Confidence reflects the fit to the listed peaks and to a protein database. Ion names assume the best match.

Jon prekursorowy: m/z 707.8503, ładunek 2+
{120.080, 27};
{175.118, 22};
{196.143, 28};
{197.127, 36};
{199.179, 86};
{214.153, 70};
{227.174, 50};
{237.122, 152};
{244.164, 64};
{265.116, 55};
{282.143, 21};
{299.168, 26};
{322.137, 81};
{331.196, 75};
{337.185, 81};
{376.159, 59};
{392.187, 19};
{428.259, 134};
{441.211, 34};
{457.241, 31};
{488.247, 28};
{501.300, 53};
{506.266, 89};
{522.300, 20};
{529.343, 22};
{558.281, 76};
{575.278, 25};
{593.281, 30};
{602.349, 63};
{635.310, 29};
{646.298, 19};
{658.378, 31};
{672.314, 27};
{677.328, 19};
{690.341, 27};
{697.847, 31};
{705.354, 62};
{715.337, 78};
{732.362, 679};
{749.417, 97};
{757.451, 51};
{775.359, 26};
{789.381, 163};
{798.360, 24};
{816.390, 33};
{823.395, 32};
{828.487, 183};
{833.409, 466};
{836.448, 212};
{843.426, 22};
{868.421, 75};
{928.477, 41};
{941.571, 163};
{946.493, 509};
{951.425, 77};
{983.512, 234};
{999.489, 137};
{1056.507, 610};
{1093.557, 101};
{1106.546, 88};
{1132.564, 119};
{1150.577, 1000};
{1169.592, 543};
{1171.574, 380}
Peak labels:
| m/z | ion |
|---|---|
| 120.080 | F immonium |
| 175.118 | y1 |
| 237.122 | a2 |
| 265.116 | b2 |
| 322.137 | b3 |
| 376.159 | y2-17 |
| 506.266 | y3 |
| 635.310 | y4 |
| 715.337 | y5-17 |
| 732.362 | y5 |
| 816.390 | y6-17 |
| 833.409 | y6 |
| 928.477 | y7-18 |
| 946.493 | y7 |
| 1093.557 | y8 |
| 1132.564 | y9-18 |
| 1150.577 | y9 |
Call: TYGFLTPELW(+31.99)R
Estimated probability: 90%
Modified residues: dioxidation on W10 | Chemical formula: C67H95N15O19 | Theoretical neutral mass: 1413.6929 Da | Cleavages seen: 8 of 10 | Residues whose order the peaks leave open: T1-Y2, L9-W10

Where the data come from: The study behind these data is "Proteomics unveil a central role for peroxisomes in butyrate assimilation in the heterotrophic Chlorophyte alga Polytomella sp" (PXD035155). This sample is of Polytomella sp. SAG 198.80 origin. The sample: strain: SAG 198.80; material: cells; medium: HAP medium with acetate (1 gC/L); time: exponential growth phase. Digestion enzyme: trypsin. The instrument in this experiment was Q Exactive HF.